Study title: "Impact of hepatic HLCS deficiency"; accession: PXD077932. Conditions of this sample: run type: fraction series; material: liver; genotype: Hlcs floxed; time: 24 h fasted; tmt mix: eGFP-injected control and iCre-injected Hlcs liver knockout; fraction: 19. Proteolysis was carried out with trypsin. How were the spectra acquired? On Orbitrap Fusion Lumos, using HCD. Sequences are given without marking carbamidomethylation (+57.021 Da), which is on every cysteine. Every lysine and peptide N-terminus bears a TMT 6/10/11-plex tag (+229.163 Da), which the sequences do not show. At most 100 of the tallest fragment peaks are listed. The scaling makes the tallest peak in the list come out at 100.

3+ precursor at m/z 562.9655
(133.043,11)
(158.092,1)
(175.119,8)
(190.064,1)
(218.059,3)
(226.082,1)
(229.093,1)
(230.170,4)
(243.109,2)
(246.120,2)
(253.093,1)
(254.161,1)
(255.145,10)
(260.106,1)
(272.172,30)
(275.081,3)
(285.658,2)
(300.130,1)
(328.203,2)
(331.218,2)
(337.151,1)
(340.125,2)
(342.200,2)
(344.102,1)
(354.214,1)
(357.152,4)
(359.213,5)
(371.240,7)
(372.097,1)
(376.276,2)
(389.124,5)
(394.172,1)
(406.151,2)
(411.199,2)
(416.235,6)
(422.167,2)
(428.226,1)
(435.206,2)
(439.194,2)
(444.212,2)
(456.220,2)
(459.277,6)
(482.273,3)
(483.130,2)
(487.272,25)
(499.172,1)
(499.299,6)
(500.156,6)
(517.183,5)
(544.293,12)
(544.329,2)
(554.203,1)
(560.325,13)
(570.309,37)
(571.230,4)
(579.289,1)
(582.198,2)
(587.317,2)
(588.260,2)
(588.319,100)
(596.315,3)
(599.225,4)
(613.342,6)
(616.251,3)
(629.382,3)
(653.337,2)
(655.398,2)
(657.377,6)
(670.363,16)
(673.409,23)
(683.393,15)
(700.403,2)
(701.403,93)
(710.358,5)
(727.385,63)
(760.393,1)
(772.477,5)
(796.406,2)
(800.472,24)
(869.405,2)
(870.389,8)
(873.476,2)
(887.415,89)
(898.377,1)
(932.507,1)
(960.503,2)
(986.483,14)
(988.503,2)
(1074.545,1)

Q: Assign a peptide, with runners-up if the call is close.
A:
1. EGATLVCGGNQVPR [firm, 99%]

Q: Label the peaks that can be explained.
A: 133.043: C(cam) immonium | 158.092: y1-NH3 | 175.119: y1 | 190.064: int. CG-CO | 218.059: int. CG | 229.093: int. GGN | 230.170: whole tag | 243.109: int. NQ | 254.161: y2-H2O | 255.145: y2-NH3 | 260.106: int. VC | 272.172: y2 | 275.081: int. CGG | 300.130: int. GNQ | 331.218: a1 | 354.214: y3-NH3 | 357.152: int. GGNQ | 359.213: b1 | 371.240: y3 | 389.124: int. CGGN | 416.235: b2 | 444.212: y8^2 | 459.277: a3 | 482.273: y4-NH3 | 487.272: b3 | 499.299: y4 | 560.325: a4 | 570.309: b4-H2O | 588.319: b4 | 596.315: y5-NH3 | 613.342: y5 | 653.337: y6-NH3 | 670.363: y6 | 673.409: a5 | 683.393: b5-H2O | 701.403: b5 | 710.358: y7-NH3 | 727.385: y7 | 772.477: a6 | 800.472: b6 | 870.389: y8-NH3 | 887.415: y8 | 932.507: a7 | 960.503: b7 | 986.483: y9 | 1074.545: b9

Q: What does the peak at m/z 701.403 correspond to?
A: The peak at m/z 701.403 is assigned to b5, which represents the first 5 residues (EGATL), charge 1+.

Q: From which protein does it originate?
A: Cytosolic 10-formyltetrahydrofolate dehydrogenase (Aldh1l1, Q8R0Y6), residues 768 to 781.

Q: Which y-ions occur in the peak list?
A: y1, y2, y3, y4, y5, y6, y7, y8 and y9.